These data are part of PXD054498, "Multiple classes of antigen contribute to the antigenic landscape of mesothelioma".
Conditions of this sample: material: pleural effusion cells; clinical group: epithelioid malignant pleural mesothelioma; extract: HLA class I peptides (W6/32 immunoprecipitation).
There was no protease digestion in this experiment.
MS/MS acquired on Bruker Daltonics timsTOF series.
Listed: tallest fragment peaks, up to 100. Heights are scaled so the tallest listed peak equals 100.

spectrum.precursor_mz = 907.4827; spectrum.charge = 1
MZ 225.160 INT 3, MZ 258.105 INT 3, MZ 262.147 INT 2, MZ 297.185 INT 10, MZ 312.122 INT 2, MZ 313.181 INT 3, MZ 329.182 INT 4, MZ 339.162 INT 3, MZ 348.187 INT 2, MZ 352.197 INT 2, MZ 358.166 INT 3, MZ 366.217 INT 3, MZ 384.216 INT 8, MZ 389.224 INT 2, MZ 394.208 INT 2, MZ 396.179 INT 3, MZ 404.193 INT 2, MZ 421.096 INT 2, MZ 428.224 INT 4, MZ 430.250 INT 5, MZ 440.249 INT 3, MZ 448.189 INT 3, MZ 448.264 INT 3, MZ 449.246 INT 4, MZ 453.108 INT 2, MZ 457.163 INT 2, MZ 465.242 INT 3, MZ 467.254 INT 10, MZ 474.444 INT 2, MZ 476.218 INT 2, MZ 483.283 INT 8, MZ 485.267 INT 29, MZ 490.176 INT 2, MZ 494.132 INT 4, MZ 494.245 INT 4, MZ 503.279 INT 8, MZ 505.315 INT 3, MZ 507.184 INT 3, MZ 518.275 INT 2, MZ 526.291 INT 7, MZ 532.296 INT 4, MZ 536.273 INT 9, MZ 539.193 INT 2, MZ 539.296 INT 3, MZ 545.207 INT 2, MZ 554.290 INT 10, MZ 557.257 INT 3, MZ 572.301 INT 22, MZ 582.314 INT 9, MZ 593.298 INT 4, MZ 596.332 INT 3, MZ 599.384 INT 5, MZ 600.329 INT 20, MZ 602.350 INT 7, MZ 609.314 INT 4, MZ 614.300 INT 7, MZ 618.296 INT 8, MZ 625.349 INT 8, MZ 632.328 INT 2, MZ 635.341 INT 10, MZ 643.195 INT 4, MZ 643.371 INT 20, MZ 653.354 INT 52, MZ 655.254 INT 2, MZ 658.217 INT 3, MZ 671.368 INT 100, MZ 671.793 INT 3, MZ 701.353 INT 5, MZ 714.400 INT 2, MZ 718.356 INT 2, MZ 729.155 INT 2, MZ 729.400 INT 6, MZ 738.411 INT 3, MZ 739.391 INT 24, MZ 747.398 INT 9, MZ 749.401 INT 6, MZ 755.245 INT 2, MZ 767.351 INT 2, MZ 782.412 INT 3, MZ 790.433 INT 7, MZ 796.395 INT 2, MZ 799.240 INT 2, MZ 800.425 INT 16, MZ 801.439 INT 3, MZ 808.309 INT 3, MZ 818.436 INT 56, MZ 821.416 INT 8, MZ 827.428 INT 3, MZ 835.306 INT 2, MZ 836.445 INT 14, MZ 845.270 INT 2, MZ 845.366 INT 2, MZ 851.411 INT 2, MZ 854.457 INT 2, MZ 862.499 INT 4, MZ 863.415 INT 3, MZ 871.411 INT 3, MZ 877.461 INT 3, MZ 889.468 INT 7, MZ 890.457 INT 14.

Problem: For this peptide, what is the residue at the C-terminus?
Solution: A = alanine.

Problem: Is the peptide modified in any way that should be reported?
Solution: No, nothing to report.

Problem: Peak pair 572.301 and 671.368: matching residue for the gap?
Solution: Gap 99.067: valine (V), residue mass 99.068.

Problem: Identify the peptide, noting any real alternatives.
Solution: APKSTSVFA, very high, 99%

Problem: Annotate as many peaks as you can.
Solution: 671.368 [b7], 818.436 [b8], 653.354 [b7-H2O], 485.267 [b5], 739.391 [y7], 572.301 [b6], 600.329 [int PKSTSV], 643.371 [a7], 800.425 [b8-H2O], 836.445 [y8], 890.457 [parent-NH3], 297.185 [b3], 554.290 [b6-H2O], 467.254 [b5-H2O], 384.216 [b4], 889.468 [parent-H2O], 790.433 [a8], 593.298 [y6-H2O], 313.181 [int PKS], 366.217 [b4-H2O], 801.439 [b8-H2O+i]

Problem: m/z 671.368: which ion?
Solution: That peak, m/z 671.368, is b7: the first 7 residues (APKSTSV), charge 1+.

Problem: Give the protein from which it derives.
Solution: Sushi domain-containing protein 6 (SUSD6, Q92537), residues 7 to 15.